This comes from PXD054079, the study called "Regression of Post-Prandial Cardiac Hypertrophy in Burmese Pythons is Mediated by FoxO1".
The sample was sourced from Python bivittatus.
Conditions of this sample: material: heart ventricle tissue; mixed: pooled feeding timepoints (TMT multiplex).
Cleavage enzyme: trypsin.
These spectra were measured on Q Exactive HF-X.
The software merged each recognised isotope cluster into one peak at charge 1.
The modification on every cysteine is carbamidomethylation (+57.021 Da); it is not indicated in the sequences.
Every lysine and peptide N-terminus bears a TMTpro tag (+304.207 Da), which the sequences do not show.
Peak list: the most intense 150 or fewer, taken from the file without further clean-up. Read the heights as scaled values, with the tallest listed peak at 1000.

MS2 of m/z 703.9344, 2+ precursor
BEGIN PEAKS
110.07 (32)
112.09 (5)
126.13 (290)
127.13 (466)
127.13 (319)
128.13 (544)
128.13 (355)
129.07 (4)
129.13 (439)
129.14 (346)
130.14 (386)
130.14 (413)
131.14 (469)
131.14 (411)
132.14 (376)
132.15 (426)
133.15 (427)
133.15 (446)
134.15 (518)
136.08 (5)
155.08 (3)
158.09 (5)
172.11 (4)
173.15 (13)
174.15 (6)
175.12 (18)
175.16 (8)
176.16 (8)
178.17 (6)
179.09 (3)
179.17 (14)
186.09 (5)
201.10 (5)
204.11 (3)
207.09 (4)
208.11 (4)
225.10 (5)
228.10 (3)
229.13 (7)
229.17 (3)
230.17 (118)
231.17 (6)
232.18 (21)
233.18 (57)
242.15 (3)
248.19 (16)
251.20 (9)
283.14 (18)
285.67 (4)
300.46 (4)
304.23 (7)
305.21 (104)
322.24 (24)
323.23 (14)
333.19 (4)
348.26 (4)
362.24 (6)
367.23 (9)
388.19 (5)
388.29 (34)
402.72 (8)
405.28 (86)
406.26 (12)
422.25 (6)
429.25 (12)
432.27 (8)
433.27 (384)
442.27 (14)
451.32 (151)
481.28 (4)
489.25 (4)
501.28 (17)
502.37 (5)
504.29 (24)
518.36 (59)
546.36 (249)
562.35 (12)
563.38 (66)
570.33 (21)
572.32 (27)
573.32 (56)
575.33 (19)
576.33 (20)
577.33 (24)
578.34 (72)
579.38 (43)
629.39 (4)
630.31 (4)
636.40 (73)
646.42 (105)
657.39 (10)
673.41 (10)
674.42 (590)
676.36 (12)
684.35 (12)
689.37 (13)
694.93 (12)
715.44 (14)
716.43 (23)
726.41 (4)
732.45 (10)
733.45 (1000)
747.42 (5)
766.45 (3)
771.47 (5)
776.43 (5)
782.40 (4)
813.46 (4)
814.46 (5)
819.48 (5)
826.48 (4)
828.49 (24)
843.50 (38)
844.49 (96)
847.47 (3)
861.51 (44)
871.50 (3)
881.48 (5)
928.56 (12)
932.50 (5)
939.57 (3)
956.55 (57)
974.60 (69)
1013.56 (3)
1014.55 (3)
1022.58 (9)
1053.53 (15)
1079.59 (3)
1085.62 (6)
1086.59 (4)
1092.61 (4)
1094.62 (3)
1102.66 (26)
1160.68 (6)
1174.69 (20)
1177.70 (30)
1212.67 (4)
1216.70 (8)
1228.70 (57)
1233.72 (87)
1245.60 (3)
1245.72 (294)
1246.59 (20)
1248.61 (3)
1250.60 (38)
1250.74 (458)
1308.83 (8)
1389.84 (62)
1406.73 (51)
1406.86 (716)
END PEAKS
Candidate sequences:
1. QLQPGQK (99%)
Modified residues: only the fixed ones
Chemical formula: C50[13C]14H109N13[15N]4O17
Backbone bonds with an ion: 6 of 6
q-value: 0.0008
Taxon: Python bivittatus
Residues the ladder does not order: none
Annotation: 126.13 (tag reporter) | 127.13 (tag reporter) | 127.13 (tag reporter) | 128.13 (tag reporter) | 128.13 (tag reporter) | 129.13 (tag reporter) | 129.14 (tag reporter) | 130.14 (tag reporter) | 130.14 (tag reporter) | 131.14 (tag reporter) | 131.14 (tag reporter) | 132.14 (tag reporter) | 132.15 (tag reporter) | 133.15 (tag reporter) | 133.15 (tag reporter) | 134.15 (tag reporter) | 155.08 (PG internal) | 158.09 (GQ-CO internal) | 186.09 (GQ internal) | 242.15 (LQ internal) | 283.14 (QPG internal) | 305.21 (whole tag) | 367.23 (y4++) | 405.28 (a1+) | 433.27 (b1+) | 451.32 (y1+) | 518.36 (a2+) | 546.36 (b2+) | 562.35 (y2-NH3+) | 579.38 (y2+) | 636.40 (y3+) | 646.42 (a3+) | 657.39 (b3-NH3+) | 674.42 (b3+) | 694.93 (precursor-H2O++) | 715.44 (y4-H2O+) | 716.43 (y4-NH3+) | 733.45 (y4+) | 771.47 (b4+) | 828.49 (b5+) | 844.49 (y5-NH3+) | 861.51 (y5+) | 928.56 (a6+) | 956.55 (b6+) | 974.60 (y6+) | 1406.86 (precursor+)